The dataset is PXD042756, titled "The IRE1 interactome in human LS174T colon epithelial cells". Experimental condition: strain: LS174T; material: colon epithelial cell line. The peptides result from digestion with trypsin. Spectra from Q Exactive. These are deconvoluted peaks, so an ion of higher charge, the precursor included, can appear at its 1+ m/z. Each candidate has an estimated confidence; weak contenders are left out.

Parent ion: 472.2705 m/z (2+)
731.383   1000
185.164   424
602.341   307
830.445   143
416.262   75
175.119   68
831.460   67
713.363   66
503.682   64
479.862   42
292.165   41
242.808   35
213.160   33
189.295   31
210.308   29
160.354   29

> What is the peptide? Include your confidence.
#1 LVEWQLR - 0.99

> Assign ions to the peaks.
175.119  y1+
185.164  a2+
213.160  b2+
416.262  y3+
602.341  y4+
731.383  y5+
830.445  y6+

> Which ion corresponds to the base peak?
The identity of the m/z 731.383 peak is y5+: the last 5 residues (EWQLR), charge 1+.